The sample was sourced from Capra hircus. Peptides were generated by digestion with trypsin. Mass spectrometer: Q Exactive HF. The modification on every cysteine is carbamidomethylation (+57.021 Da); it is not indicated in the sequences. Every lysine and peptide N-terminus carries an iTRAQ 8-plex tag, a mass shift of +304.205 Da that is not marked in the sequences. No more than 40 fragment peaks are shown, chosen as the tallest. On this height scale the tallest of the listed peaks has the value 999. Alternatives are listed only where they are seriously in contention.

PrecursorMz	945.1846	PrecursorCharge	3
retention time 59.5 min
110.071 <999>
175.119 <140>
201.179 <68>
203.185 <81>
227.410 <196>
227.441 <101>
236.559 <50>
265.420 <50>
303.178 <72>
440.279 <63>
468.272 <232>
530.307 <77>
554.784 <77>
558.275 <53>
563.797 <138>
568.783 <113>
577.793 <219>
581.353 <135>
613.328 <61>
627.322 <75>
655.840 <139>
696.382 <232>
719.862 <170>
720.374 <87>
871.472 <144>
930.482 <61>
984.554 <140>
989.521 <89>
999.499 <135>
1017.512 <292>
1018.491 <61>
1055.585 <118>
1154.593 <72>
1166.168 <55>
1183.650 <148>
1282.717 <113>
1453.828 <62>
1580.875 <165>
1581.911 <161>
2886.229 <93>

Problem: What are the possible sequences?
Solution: YLN[Deamidated]SFSHVGAGIVQAINQVVQGAR (confidence 0.99)

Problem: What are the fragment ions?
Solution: 175.119: y1 +R; 303.178: y3 +GA; 530.307: y5 +VQ; 871.472: y8 +NQV; 984.554: y9 +I; 1055.585: y10 +A; 1183.650: y11 +Q; 1282.717: y12 +V; 1580.875: y16; 468.272: b1 +Y; 581.353: b2 +L; 696.382: b3 +N[Deamidated]; 930.482: b5 +SF; 1017.512: b6 +S; 1154.593: b7 +H; 577.793: b7^2; 627.322: b8^2 +V; 655.840: b9^2 +G; 719.862: b11^2 +AG; 999.499: b6-H2O; 568.783: b7-H2O^2; 440.279: a1; 989.521: a6; 110.071: imm H

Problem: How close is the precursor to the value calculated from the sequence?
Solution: With a calculated m/z of 945.1803, the error comes to +4.6 ppm.

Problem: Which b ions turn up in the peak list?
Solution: b1, b2, b3, b5, b6, b7, b8, b9 and b11.

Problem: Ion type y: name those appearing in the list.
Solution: y1, y3, y5, y8, y9, y10, y11, y12 and y16.

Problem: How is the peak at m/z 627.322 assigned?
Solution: At m/z 627.322: b8^2, corresponding to the first 8 residues (YLNSFSHV), charge 2+.